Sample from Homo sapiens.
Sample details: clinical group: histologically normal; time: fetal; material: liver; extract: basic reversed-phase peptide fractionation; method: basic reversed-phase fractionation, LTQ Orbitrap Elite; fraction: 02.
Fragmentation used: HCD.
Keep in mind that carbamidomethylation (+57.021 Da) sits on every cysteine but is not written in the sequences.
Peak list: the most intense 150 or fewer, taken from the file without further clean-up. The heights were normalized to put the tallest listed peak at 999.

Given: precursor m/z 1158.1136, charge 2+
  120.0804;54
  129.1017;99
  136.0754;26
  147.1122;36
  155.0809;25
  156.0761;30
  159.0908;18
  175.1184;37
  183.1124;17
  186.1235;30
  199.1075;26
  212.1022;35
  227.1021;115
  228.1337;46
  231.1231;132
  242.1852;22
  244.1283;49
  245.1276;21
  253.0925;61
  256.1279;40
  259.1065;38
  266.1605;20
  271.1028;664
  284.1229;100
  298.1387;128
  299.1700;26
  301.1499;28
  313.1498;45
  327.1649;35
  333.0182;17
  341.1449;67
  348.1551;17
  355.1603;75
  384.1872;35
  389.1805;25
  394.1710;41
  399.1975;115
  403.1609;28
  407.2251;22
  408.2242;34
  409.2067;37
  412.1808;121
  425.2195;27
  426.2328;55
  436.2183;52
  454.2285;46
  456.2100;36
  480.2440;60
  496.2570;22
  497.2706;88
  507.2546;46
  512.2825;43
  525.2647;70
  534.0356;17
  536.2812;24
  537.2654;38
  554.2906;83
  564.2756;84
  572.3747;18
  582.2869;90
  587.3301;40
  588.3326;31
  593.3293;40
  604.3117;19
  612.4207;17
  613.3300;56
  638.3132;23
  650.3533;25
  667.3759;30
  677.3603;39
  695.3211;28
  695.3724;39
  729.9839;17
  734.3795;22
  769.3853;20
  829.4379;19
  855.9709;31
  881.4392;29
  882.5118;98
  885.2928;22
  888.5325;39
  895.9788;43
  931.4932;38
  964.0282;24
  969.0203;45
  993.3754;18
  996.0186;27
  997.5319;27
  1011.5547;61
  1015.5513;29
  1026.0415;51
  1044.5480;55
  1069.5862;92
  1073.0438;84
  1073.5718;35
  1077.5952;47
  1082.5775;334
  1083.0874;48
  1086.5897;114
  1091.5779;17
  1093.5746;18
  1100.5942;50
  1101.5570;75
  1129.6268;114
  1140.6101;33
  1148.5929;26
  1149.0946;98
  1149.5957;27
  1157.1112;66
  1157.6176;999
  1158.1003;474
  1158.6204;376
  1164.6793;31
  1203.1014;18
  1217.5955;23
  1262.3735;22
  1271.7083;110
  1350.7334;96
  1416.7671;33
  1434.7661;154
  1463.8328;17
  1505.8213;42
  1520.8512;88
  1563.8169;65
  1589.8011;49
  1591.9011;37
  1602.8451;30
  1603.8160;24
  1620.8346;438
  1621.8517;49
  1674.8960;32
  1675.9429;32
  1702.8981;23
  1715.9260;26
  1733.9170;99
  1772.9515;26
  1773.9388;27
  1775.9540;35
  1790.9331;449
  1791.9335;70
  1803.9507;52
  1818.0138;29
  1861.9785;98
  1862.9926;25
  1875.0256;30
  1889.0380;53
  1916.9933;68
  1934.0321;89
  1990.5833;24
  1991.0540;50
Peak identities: 271.1028: y2 +HD, 399.1975: y3 +K, 512.2825: y4 +L, 613.3300: y5 +T, 882.5118: y7 +RL, 1011.5547: y8 +E, 1271.7083: y10 +LF, 1434.7661: y11 +Y, 1563.8169: y12 +E, 1620.8346: y13 +G, 1733.9170: y14 +L, 1790.9331: y15 +G, 895.9788: y15++, 1861.9785: y16 +A, 931.4932: y16++, 996.0186: y17++ +E, 1044.5480: y18++ +P, 1073.0438: y19++ +G, 1101.5570: y20++ +G, 228.1337: b3 +LGG, 454.2285: b5 +PE, 525.2647: b6 +A, 582.2869: b7 +G, 695.3724: b8 +L, 881.4392: b10 +GE, 1589.8011: b15, 1702.8981: b16 +L, 1916.9933: b18 +TL, 1091.5779: b20++ +KH, 253.0925: y2-H2O, 1140.6101: y9-H2O, 1416.7671: y11-H2O, 1602.8451: y13-H2O, 1603.8160: y13-NH3, 1715.9260: y14-H2O, 1772.9515: y15-H2O, 436.2183: b5-H2O, 507.2546: b6-H2O, 564.2756: b7-H2O, 677.3603: b8-H2O, 734.3795: b9-H2O, 1082.5775: b20-H2O++, 426.2328: a5, 497.2706: a6, 554.2906: a7, 667.3759: a8, 1149.0946: p-H2O++, 1158.1003: p++, 155.0809: int. GP, 199.1075: int. PE-CO, 212.1022: int. GGP, 227.1021: int. PE, 242.1852: int. LK, 266.1605: int. KH, 284.1229: int. GPE, 298.1387: int. PEA, 299.1700: int. AGLG, 341.1449: int. GGPE, 355.1603: int. GPEA, 120.0804: immonium F, 136.0754: immonium Y, 1083.0874: b20-H2O++ iso1, 1149.5957: p-H2O++ iso1, 1621.8517: y13 iso1, 1791.9335: y15 iso1, 1862.9926: y16 iso1
Candidate: LGGPEAGLGEYLFERLTLKHD
P(correct): 99%
Modified residues: none
Chemical formula: C105H163N27O32
Intensity explained: 56%
Bonds covered: 19 of 20
Protein match: Ferritin light chain (FTL, P02792)
Observed mass: 2314.213 Da
Residues the ladder does not order: L12-F13